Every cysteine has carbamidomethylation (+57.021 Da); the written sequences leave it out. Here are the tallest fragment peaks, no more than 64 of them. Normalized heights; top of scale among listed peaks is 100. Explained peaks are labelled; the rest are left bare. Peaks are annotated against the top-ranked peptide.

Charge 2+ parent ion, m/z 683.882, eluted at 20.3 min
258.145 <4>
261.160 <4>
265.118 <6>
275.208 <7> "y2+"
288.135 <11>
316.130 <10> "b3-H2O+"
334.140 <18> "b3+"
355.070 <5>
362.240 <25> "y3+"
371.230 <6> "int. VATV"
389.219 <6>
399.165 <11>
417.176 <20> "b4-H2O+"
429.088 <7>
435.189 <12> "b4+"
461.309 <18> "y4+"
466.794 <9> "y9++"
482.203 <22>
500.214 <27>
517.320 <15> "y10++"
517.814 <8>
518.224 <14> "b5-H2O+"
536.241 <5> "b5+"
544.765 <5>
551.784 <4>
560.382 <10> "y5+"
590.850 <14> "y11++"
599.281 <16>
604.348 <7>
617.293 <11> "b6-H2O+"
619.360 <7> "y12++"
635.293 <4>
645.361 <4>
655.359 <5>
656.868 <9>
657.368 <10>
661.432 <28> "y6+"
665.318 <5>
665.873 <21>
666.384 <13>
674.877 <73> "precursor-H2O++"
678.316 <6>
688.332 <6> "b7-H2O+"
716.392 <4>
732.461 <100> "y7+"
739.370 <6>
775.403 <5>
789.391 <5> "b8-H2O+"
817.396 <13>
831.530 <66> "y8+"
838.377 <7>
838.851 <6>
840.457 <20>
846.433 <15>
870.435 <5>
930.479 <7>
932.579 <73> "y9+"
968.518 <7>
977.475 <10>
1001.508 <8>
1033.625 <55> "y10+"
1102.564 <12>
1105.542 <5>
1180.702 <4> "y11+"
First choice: EGFTTVATVVSKK
Reliability: very strong
Mods: none; Molecular formula: C61H103N15O20; Calculated monoisotopic mass: 1365.7504 Da; Share of listed intensity explained: 63%; Organism: Myxococcus xanthus; Measured neutral mass: 1365.749 Da; Residues whose order the peaks leave open: none

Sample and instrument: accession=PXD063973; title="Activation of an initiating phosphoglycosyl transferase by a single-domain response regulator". Sample from Myxococcus xanthus DK 1622. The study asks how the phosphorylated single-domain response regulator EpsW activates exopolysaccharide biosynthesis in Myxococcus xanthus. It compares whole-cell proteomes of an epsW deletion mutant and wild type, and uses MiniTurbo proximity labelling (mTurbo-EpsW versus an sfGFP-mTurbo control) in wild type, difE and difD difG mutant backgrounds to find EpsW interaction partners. Cells grown exponentially in 1% CTT broth; whole-cell SLS lysis, trypsin digest and DIA, or biotin labelling, streptavidin pull-down and on-bead digest with DDA; nanoLC C18, Orbitrap Exploris 480, HCD. Recorded for this sample: strain: DK1622 background; material: cells. Peptides were generated by digestion with trypsin. Instrument: Orbitrap Exploris 480 (fragmentation by HCD).